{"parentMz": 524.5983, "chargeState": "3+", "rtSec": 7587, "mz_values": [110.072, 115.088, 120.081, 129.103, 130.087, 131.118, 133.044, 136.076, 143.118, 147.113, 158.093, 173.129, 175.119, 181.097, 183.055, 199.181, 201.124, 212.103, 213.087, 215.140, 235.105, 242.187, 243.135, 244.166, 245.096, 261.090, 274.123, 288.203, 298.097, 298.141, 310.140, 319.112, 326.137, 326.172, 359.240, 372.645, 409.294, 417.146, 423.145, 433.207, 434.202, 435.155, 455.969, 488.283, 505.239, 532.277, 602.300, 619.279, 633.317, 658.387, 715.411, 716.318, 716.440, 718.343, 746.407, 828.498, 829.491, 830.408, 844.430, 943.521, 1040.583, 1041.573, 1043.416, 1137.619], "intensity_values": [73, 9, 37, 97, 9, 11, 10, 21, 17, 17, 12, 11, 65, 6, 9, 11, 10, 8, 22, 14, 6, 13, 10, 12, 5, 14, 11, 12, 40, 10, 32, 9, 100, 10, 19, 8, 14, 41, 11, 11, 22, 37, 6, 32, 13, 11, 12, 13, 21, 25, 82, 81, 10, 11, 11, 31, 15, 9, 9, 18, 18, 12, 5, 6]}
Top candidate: HC(+57.02)HPPDLGGLEALR
Confidence: secure
Molecular formula: C67H106N22O20S
Calculated monoisotopic mass: 1570.7674 Da
Precursor error: +3.6 ppm
Share of listed intensity explained: 42%
Bond coverage: 11 of 13
Species: Homo sapiens
Measured neutral mass: 1570.773 Da
Order not shown by the fragments: H1-C2, G9-L10
Peak annotations: 175.119 = y1 | 288.203 = y2 | 359.240 = y3 | 488.283 = y4 | 658.387 = y6 | 715.411 = y7 | 828.498 = y8 | 943.521 = y9 | 1040.583 = y10 | 1137.619 = y11 | 298.097 = b2 | 435.155 = b3 | 372.645 = b6++ | 158.093 = y1-NH3 | 417.146 = b3-H2O | 310.140 = int(PPD) | 326.172 = int(PDL) | 110.072 = imm H | 133.044 = imm C(cam)

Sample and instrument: This sample is of Homo sapiens origin. Conditions of this sample: strain: HEK293T; material: cells; method: Q Exactive, data-dependent MS/MS. Method used for fragmentation: HCD.